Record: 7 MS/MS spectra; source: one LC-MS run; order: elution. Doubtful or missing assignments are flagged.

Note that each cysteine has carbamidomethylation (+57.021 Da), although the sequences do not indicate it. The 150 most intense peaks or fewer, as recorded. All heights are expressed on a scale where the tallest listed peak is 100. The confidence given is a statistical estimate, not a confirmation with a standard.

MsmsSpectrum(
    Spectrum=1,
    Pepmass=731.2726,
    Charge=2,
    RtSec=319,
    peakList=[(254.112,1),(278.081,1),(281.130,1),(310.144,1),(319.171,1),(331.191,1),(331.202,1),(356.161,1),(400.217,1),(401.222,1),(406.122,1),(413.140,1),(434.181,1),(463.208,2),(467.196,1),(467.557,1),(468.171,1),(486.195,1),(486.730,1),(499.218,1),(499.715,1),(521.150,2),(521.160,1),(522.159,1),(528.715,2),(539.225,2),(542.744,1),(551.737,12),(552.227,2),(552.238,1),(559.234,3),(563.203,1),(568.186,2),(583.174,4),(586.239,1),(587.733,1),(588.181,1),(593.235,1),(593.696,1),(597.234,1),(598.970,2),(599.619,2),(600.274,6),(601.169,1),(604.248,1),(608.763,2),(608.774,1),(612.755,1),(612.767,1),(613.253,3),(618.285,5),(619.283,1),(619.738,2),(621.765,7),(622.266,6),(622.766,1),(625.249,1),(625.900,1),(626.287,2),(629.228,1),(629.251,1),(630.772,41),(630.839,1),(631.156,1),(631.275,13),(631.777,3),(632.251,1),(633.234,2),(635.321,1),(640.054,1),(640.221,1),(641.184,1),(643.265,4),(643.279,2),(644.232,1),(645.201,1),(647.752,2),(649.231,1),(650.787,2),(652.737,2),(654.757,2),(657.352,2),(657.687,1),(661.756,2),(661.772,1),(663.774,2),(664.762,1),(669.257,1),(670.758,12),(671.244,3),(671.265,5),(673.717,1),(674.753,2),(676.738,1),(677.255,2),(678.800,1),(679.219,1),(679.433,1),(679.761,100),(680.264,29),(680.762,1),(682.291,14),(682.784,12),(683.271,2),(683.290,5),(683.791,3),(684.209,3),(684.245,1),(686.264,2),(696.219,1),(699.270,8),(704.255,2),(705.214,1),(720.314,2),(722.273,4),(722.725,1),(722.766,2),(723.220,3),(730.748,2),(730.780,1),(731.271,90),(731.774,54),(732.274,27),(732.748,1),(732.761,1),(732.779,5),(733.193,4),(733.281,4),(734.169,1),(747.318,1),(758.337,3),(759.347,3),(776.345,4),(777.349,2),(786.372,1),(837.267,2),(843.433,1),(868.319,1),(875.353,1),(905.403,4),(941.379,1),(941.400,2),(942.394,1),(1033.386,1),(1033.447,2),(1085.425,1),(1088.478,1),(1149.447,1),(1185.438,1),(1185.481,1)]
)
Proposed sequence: M[+15.9949]EEDGEEKS[+79.9663]PSK
Match confidence: fair, 70%
Close rivals: M[+15.9949]EEDGEEKSPS[+79.9663]K (speculative, 20%)
Positional isomers that this scan does not fully resolve.
Peak labels for the leading candidate: precursor^2 (731.271), precursor^2+i (731.774), precursor^2+2i (732.274), precursor-H3PO4^2 (682.291), precursor-CH4SO^2 (699.270), precursor^2+3i (732.779), precursor-H2O^2 (722.273), b4 (521.150), y8 (941.400), y5 (626.287), y6-H3PO4 (657.352), y9^2 (528.715), y10^2 (593.235), y10 (1185.481), y7-NH3^2 (434.181), y11-H3PO4^2 (608.774), b9-H3PO4 (1033.386), y4-H3PO4 (400.217), b11-H2O^2 (649.231), y8-H3PO4 (843.433), y3 (331.202), b3 (406.122)

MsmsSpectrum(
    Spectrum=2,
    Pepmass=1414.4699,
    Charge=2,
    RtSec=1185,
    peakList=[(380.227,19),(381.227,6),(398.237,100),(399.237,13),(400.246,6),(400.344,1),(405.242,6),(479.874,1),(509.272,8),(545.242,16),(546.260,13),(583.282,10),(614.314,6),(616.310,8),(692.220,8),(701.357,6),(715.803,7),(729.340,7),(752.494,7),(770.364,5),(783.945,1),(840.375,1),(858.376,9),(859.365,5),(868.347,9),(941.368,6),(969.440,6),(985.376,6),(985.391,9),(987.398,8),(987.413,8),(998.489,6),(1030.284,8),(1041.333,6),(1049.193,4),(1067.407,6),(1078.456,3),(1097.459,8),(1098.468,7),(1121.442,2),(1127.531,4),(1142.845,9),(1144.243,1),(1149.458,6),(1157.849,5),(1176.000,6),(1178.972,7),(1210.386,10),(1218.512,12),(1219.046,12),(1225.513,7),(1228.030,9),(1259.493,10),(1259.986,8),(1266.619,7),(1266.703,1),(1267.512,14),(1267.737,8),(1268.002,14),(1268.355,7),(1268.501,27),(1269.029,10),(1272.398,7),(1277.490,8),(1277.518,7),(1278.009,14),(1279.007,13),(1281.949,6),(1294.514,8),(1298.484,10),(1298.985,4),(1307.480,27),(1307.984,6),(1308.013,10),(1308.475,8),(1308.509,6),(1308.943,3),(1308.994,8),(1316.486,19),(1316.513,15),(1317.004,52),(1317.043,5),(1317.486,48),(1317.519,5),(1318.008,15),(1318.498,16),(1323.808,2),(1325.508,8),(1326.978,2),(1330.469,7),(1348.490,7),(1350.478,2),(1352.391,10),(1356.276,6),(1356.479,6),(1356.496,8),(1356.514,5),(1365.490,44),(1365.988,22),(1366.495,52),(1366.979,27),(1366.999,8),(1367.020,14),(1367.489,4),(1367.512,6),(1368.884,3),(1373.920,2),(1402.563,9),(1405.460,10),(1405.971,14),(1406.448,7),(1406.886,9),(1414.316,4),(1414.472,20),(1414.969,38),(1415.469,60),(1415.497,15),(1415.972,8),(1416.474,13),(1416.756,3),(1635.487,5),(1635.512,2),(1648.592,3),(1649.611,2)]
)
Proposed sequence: VSKDDRS[+79.9663]DIES[+79.9663]S[+79.9663]S[+79.9663]DEEDSEPPGK
Match confidence: fair, 65%
Close rivals: VS[+79.9663]KDDRSDIES[+79.9663]S[+79.9663]S[+79.9663]DEEDSEPPGK (speculative, 15%)
Positional isomers that this scan does not fully resolve.
Peak labels for the leading candidate: y4 (398.237), precursor^2+2i (1415.469), precursor-H3PO4^2+2i (1366.495), precursor-H3PO4^2 (1365.490), precursor^2+i (1414.969), precursor-H3PO4^2+i (1365.988), precursor^2 (1414.472), y4-H2O (380.227), precursor-H2O^2+i (1405.971), y4+i (399.237), precursor-H2O^2 (1405.460), b7 (868.347), b18-NH3^2 (1142.845), y8 (858.376), y9 (987.413), y5-H2O (509.272), b11-H3PO4 (1294.514), precursor^2+3i (1415.972), precursor-H3PO4^2+3i (1366.999), y7 (729.340), b10 (1225.513), b6 (701.357), b9-H3PO4 (998.489), y4-H2O+i (381.227), y6 (614.314), b7-H3PO4 (770.364), b10-H3PO4 (1127.531), b9-H2O (1078.456), y8-H2O (840.375)

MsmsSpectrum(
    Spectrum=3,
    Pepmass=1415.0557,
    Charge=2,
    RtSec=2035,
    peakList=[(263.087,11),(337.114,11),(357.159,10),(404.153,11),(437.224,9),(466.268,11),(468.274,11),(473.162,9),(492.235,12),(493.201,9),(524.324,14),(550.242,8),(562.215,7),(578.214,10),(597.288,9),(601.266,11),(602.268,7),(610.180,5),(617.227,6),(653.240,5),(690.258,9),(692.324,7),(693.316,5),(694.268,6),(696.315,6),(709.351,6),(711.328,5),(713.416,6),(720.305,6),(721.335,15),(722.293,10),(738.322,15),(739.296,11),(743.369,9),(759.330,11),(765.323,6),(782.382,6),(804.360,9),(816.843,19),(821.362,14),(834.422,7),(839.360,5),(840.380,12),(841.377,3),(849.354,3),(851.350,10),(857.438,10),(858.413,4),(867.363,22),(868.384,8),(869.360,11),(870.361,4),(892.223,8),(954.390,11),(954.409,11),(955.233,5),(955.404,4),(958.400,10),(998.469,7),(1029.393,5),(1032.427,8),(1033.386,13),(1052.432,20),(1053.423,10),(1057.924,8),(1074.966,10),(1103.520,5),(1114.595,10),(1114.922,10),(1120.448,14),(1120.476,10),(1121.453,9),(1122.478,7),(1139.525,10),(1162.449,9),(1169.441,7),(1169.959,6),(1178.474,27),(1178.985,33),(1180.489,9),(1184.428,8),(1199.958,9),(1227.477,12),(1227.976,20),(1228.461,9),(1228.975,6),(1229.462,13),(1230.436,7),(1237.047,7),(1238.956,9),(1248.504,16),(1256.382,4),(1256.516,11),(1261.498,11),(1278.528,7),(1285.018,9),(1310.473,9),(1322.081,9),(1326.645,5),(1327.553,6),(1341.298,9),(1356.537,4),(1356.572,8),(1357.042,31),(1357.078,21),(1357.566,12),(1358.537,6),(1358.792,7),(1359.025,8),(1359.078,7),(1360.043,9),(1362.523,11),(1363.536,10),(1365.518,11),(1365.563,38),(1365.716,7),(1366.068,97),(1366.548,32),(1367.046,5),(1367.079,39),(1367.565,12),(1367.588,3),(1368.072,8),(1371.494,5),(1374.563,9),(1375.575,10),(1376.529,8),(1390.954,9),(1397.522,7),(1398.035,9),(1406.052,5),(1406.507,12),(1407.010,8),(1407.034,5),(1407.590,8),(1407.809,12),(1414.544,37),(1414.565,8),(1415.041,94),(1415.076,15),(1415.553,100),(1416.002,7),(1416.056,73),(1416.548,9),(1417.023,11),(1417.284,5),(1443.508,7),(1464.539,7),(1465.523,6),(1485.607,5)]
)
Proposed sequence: CTLPEHESPS[+79.9663]QDISDACEAESTER as its M+1 isotope
Match confidence: tentative, 45%
Close rivals: CTLPEHESPSQDIS[+79.9663]DACEAESTER as its M+1 isotope (speculative, 20%); CTLPEHES[+79.9663]PSQDISDACEAESTER as its M+1 isotope (speculative, 20%)
Positional isomers that this scan does not fully resolve.
Peak labels for the leading candidate: precursor^2+2i (1415.553), precursor-H3PO4^2+i (1366.068), precursor^2+i (1415.041), precursor^2+3i (1416.056), precursor-H3PO4^2 (1365.563), precursor^2 (1414.544), y21-H3PO4^2+i (1178.985), y21-H3PO4^2 (1178.474), b7 (867.363), y21^2+i (1227.976), y9 (1052.432), b6 (738.322), y7 (821.362), y21^2 (1227.477), y4 (492.235), b5 (601.266), b8 (954.390), b10-H3PO4 (1120.476), b3-H2O (357.159), b12-H2O (1443.508), b5+i (602.268), b23-H3PO4^2 (1278.528), y6 (692.324), y20-H2O^2 (1169.959), b6-H2O (720.305), precursor-NH3^2 (1406.052), b7-H2O (849.354)

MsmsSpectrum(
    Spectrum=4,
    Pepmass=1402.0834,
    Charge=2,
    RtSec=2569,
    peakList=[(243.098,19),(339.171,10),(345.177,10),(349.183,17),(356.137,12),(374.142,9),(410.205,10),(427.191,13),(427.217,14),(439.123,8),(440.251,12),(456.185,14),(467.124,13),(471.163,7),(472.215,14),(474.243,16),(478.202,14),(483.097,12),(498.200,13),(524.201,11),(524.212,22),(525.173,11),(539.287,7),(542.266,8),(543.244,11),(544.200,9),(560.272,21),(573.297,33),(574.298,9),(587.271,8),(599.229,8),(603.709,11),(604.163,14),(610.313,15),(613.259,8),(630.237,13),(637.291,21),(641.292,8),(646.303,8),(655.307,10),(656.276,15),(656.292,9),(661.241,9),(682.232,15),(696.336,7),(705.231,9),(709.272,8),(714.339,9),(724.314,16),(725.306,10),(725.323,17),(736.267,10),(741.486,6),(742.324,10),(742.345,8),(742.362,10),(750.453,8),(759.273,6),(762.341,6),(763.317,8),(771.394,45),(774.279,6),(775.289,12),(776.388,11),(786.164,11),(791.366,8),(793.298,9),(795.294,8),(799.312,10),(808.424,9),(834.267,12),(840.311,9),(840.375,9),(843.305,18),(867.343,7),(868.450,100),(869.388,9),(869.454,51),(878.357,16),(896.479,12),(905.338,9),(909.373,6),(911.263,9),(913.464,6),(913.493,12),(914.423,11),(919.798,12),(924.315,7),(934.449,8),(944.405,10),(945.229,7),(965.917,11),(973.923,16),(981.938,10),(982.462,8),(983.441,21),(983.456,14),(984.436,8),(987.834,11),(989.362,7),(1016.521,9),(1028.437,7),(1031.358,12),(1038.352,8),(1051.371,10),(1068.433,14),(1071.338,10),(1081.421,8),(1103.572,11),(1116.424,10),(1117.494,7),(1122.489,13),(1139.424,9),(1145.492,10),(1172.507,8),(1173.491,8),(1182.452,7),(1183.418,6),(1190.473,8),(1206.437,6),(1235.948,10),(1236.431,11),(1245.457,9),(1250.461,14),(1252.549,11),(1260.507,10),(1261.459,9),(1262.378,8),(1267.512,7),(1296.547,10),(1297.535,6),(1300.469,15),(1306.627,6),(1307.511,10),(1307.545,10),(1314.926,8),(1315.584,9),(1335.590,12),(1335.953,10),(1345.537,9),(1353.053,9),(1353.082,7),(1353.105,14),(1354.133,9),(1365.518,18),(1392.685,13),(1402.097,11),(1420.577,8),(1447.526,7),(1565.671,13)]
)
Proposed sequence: NSPSSSLS[+79.9663]PGSGGTDSDSSFPPTPTAER as its M+1 isotope
Match confidence: speculative, 35%
Close rivals: NS[+79.9663]PSSSLSPGSGGTDSDSSFPPTPTAER as its M+1 isotope (speculative, 10%)
Positional isomers that this scan does not fully resolve.
Peak labels for the leading candidate: y8 (868.450), y8+i (869.454), y7 (771.394), y5 (573.297), b11-H3PO4 (983.441), b7-H2O (655.307), y20^2 (981.938), y5+i (574.298), b7-NH3 (656.292), b8 (840.311), b11 (1081.421), b11-H3PO4+i (984.436)

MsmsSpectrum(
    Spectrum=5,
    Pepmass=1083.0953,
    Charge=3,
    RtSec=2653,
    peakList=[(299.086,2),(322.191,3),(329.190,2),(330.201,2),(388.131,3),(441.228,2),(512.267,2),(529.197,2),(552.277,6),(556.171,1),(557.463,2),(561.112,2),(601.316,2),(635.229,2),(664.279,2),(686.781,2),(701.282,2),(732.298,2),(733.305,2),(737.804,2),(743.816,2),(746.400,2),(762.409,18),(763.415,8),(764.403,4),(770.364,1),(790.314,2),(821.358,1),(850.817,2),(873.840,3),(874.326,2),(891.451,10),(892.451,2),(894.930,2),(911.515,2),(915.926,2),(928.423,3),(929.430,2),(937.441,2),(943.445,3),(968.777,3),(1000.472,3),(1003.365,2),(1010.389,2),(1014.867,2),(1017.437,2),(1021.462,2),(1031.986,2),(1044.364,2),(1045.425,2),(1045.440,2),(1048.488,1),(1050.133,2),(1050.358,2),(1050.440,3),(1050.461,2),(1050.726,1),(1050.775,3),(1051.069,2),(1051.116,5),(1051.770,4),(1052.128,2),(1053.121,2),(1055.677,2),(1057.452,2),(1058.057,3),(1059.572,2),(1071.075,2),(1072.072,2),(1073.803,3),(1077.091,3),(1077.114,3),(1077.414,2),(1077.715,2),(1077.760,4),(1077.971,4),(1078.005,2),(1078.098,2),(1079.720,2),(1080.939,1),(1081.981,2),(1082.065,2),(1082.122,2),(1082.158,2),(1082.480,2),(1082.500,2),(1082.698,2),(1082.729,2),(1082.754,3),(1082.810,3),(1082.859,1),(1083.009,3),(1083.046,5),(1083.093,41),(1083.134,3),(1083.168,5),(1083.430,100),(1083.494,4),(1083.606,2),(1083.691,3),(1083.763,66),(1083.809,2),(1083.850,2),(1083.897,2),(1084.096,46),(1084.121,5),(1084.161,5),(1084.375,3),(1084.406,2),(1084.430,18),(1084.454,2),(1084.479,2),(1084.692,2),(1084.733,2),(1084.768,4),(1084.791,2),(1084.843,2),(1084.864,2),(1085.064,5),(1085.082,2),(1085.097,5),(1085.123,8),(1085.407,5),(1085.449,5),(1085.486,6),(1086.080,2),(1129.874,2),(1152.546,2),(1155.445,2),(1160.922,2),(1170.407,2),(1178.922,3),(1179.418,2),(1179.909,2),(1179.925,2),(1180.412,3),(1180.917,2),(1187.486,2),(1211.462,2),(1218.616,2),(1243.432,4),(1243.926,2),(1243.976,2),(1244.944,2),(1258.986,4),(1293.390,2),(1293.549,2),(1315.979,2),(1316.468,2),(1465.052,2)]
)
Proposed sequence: EEESKEPVADEEEEDS[+79.9663]DDDVEPITEFR
Match confidence: good, 90%
Close rivals: none found
Peak labels: precursor^3+i (1083.430), precursor^3 (1083.093), y6 (762.409), y7 (891.451), y6+i (763.415), y4 (552.277), precursor-H3PO4^3+2i (1051.116), b21^2 (1243.432), precursor-H2O^3 (1077.091), precursor-H3PO4^3+i (1050.775), b20^2 (1178.922), precursor-H3PO4^3 (1050.440), y14^2 (873.840), b8 (928.423), y2 (322.191), b3 (388.131), b21^2+i (1243.926), b20^2+i (1179.418), y7+i (892.451), b20-NH3^2 (1170.407), b6 (732.298), b20^2+2i (1179.925), b12^2 (686.781), b8+i (929.430), EPIT internal (441.228)

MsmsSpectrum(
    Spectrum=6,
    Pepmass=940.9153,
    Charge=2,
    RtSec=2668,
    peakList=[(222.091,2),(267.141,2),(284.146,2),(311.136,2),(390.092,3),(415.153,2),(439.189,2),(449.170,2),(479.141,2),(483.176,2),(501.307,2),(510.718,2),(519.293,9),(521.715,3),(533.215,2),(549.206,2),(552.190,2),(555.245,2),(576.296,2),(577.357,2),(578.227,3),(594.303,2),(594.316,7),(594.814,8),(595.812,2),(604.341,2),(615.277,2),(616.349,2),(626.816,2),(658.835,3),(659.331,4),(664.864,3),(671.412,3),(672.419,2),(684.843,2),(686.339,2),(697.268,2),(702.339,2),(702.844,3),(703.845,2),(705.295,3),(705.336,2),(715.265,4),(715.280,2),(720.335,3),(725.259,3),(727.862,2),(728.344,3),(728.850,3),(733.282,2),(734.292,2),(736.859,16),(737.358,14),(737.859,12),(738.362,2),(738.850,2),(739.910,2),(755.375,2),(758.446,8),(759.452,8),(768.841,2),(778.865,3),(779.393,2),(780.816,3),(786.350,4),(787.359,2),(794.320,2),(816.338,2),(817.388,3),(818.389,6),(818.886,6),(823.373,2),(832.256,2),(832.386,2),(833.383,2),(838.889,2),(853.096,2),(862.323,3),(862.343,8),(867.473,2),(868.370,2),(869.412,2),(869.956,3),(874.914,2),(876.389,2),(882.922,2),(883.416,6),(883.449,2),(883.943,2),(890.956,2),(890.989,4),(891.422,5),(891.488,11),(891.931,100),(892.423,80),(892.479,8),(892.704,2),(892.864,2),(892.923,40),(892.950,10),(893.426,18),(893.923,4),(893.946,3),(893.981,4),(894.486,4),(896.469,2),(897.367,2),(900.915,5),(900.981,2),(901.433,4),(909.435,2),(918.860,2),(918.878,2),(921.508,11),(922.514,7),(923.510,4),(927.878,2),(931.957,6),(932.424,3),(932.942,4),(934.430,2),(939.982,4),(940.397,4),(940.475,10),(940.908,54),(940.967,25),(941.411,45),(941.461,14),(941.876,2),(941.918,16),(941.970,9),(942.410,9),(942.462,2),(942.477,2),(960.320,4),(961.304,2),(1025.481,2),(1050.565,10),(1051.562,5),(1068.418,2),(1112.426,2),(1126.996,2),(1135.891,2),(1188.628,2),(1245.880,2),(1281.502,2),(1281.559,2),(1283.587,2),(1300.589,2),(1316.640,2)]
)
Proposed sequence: FYS[+79.9663]SEHEYSGLNIVR
Match confidence: fair, 65%
Close rivals: FYSS[+79.9663]EHEYSGLNIVR (speculative, 30%)
Positional isomers that this scan does not fully resolve.
Peak labels for the leading candidate: precursor-H3PO4^2 (891.931), precursor^2 (940.908), precursor^2+i (941.411), precursor^2+2i (941.918), y13-H3PO4^2 (736.859), y13-H3PO4^2+i (737.358), y13-H3PO4^2+2i (737.859), y8 (921.508), y9 (1050.565), y7 (758.446), b7-H3PO4 (862.343), y10^2+i (594.814), y10^2 (594.316), y8+i (922.514), y14-H3PO4^2 (818.389), y14-H3PO4^2+i (818.886), y9+i (1051.562), b7 (960.320), y8+2i (923.510), y11^2+i (659.331), y12^2+i (702.844), y11^2 (658.835), y6 (671.412), y4 (501.307), y13-H3PO4^2+3i (738.362), b2 (311.136), SEHE internal (483.176), b6-H3PO4 (733.282), y12^2 (702.339), y6+i (672.419), b9-H3PO4 (1112.426), y11 (1316.640)

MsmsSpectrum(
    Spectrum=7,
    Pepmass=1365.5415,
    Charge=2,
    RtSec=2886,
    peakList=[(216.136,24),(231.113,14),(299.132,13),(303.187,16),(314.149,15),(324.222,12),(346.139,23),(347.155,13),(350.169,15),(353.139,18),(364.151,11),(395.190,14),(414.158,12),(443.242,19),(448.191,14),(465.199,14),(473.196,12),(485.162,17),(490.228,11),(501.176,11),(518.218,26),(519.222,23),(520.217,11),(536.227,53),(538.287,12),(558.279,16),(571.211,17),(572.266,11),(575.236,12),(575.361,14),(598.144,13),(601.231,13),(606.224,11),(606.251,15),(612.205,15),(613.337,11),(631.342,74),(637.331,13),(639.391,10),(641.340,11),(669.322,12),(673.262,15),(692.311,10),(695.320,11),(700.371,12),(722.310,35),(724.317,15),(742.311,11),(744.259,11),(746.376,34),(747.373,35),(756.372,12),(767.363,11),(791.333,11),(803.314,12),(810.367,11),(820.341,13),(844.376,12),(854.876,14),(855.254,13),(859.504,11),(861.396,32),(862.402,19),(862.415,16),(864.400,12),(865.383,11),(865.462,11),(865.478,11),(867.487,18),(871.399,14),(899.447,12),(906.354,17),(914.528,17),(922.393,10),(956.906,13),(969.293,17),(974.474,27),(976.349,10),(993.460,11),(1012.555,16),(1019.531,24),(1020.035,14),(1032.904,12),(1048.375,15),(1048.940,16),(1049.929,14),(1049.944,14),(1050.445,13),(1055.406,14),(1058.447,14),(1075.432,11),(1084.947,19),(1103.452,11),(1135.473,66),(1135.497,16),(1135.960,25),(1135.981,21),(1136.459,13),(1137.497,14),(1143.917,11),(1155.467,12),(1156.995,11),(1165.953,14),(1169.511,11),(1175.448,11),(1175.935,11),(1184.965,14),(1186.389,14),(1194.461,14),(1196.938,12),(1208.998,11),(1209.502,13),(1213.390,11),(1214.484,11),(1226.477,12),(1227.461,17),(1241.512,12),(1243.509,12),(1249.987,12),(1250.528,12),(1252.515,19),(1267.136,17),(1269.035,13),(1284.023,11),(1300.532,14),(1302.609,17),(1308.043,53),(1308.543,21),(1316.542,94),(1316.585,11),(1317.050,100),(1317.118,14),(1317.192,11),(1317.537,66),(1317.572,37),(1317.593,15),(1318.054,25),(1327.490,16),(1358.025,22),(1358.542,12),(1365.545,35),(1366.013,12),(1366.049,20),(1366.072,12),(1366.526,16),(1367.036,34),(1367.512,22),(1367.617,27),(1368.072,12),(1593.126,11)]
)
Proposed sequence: NTFTAWSDEES[+79.9663]DYEIDDRDVNK as its M+1 isotope
Match confidence: speculative, 30%
Close rivals: N[+0.9840]T[+79.9663]FTAWSDEESDYEIDDRDVNK (speculative, 15%); NTFTAWS[+79.9663]DEESDYEIDDRDVNK as its M+1 isotope (speculative, 5%)
Peak labels for the leading candidate: y5 (631.342), y21^2 (1308.043), y6+i (747.373), y6 (746.376), y7 (861.396), y8 (974.474), b5-NH3 (518.218), b3-NH3 (346.139), b5-NH3+i (519.222), y21^2+i (1308.543), y7+i (862.402), b8-NH3 (906.354), y17-H3PO4^2 (1048.940), y14-H3PO4^2 (854.876), b20-NH3^2 (1226.477), y7-NH3 (844.376), y5-H2O (613.337), y19-NH3^2 (1175.448), b7-NH3 (791.333)

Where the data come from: The sample under study is from Homo sapiens. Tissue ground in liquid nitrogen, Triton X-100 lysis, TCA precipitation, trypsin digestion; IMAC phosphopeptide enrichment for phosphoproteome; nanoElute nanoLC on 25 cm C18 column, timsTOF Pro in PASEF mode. Proteolysis was carried out with trypsin.